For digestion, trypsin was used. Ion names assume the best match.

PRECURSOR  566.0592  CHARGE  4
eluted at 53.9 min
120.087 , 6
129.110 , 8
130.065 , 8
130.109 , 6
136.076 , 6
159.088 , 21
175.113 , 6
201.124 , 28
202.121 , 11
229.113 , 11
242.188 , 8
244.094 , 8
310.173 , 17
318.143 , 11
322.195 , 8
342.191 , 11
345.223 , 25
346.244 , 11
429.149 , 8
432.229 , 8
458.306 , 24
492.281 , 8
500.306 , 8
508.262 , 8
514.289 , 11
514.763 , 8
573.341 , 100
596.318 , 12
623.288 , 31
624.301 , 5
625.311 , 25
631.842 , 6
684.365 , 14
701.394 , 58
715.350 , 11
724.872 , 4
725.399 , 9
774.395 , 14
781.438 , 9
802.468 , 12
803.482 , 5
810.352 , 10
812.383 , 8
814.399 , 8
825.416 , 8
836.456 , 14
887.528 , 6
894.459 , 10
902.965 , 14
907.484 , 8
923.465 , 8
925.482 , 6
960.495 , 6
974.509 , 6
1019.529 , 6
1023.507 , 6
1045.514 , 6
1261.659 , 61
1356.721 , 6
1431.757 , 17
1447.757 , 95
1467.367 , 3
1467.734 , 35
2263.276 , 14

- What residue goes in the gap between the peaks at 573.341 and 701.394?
  The step is 128.053; glutamine (Q) has residue mass 128.059 and matches it.

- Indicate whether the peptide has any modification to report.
  No modifications to list.

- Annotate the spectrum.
  imm. Y at 136.08, int QD at 244.09, y6-H2O 2+ at 342.19, y3 at 345.22, y4 at 458.31, b9 2+ at 514.29, y5 at 573.34, y6-NH3 at 684.37, y6 at 701.39, y18 3+ at 725.40, b7 at 802.47, b11 at 1261.66, b12 at 1447.76

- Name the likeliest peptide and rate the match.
  STLLIHHPQYAWLQDLGLR [highly likely]